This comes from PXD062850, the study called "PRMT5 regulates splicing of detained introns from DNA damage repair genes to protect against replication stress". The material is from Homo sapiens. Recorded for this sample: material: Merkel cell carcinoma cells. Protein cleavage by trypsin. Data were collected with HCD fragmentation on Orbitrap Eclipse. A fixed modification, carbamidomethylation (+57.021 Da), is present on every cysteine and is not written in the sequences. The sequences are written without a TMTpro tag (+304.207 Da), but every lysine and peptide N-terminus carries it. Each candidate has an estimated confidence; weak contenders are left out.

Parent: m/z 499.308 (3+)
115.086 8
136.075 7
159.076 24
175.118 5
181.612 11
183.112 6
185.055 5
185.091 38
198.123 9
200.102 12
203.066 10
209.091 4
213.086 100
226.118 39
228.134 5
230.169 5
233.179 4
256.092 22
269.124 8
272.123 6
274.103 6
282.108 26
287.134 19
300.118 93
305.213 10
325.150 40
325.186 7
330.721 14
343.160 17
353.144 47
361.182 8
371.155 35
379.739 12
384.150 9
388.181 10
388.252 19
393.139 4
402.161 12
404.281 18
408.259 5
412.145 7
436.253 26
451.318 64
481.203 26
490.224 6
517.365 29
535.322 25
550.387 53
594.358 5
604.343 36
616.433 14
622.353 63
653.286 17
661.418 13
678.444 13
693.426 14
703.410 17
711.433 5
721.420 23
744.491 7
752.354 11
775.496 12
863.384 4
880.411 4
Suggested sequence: MVSVPQVK
How sure: secure, 99%
Molecular formula: C55[13C]14H120N12[15N]4O17S | Calculated monoisotopic mass: 1494.9089 Da | Explained intensity: 34% | Bond coverage: 7 of 7 | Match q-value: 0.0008 | Neutral mass: 1494.902 Da
Peaks accounted for: 305.21 -> intact tag; 325.19 -> int VPQ; 379.74 -> y4-NH3++; 388.25 -> y4++; 408.26 -> a1; 436.25 -> b1; 451.32 -> y1; 535.32 -> b2; 550.39 -> y2; 594.36 -> a3; 604.34 -> b3-H2O; 622.35 -> b3; 661.42 -> y3-NH3; 678.44 -> y3; 693.43 -> a4; 703.41 -> b4-H2O; 721.42 -> b4; 775.50 -> y4